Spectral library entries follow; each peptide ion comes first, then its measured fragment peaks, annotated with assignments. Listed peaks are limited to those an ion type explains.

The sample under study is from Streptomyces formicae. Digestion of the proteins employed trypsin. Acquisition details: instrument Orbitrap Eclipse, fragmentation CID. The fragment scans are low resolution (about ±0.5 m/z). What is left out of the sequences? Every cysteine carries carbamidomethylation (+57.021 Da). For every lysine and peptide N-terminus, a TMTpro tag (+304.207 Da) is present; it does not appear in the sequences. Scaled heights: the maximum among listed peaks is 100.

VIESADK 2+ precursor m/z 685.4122
  967.6 ... 10 <y6 isotope>
  966.6 ... 100 <y6>
  920.7 ... 8 <b6 isotope>
  919.6 ... 85 <b6>
  853.5 ... 38 <y5>
  835.5 ... 8 <y5-H2O>
  804.5 ... 13 <b5>
  733.5 ... 14 <b4>
  724.4 ... 28 <y4>
  676.5 ... 49 <parent-H2O++>
  646.5 ... 35 <b3>
  637.4 ... 12 <y3>
  566.4 ... 19 <y2>
  517.3 ... 24 <b2>
  451.3 ... 91 <y1>
  404.3 ... 67 <b1>
  376.2 ... 21 <a1>
Confidence: 0.99

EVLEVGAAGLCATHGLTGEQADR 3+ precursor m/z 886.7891
  1244.6 ... 22 <b10 isotope>
  1243.7 ... 68 <b10>
  1242.7 ... 25 <b22++>
  1185.6 ... 28 <y11 isotope>
  1184.5 ... 38 <y11>
  1086.0 ... 29 <b19++>
  1084.5 ... 38 <y10 isotope>
  1083.6 ... 61 <y10>
  1002.6 ... 27 <b7>
  947.5 ... 67 <y9 isotope>
  946.5 ... 100 <y9>
  942.5 ... 60 <y19++>
  776.4 ... 72 <y7>
  775.5 ... 68 <b4>
  646.4 ... 23 <b3>
  533.3 ... 22 <b2>
Confidence: 0.99

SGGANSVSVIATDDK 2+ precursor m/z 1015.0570
  1637.9 ... 24 <y14>
  1578.8 ... 76 <b14>
  1463.8 ... 75 <b13>
  1452.7 ... 16 <y11>
  1348.8 ... 21 <b12>
  1338.8 ... 21 <y10>
  1251.8 ... 16 <y9>
  1247.7 ... 51 <b11>
  1176.7 ... 100 <b10>
  1152.6 ... 94 <y8>
  1065.6 ... 27 <y7>
  1063.6 ... 49 <b9>
  1045.6 ... 40 <b9-H2O>
  966.6 ... 98 <y6>
  964.4 ... 33 <b8>
  946.4 ... 15 <b8-H2O>
  878.4 ... 15 <b7 isotope>
  877.5 ... 51 <b7>
  853.4 ... 86 <y5>
  782.5 ... 46 <y4>
  778.3 ... 22 <b6>
  691.3 ... 19 <b5>
  681.4 ... 24 <y3>
  566.3 ... 54 <y2>
  451.4 ... 52 <y1>
Confidence: 0.99

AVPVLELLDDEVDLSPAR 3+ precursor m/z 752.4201
  1139.8 ... 8 <b8>
  1116.5 ... 8 <y10>
  1026.7 ... 10 <b7>
  957.0 ... 100 <b15++>
  913.5 ... 85 <b14++>
  856.9 ... 21 <b13++>
  799.6 ... 94 <b12++>
  739.5 ... 9 <y7-H2O>
  671.5 ... 12 <b4>
  658.4 ... 27 <y6>
  619.1 ... 11 <b9-H2O++>
  570.5 ... 31 <b8++>
  543.4 ... 12 <y5>
  513.8 ... 29 <b7++>
  475.4 ... 18 <b2>
  457.3 ... 14 <b2-H2O or b6++>
  431.3 ... 12 <y4 isotope>
  430.3 ... 84 <y4>
  343.3 ... 47 <y3>
Confidence: 0.99